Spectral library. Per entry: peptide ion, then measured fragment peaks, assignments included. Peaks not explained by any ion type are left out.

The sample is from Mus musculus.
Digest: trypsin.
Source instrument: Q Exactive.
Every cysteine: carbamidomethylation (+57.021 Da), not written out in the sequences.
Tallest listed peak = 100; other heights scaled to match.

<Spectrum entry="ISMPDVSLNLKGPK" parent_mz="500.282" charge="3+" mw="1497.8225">
<mz_values>213.089 104.054 584.342 856.537 301.189 955.597 173.130 185.094 312.158 1070.637 201.125 1167.666 769.494 656.412 478.307 129.104 183.114</mz_values>
<intensity_values>100.0 76.3 51.8 47.7 40.4 36.2 35.8 32.3 30.8 24.5 16.8 15.8 12.1 11.7 11.3 9.7 9.6</intensity_values>
<assignment>"int(PD)" "immonium M" "y11 2+" "y8" "y3" "y9" "a2" "int(PD-CO)" "int(PDV)" "y10" "b2" "y11" "y7" "y6" "y9 2+" "y1-H2O" "b2-H2O"</assignment>
</Spectrum>
Chance of being right: 0.99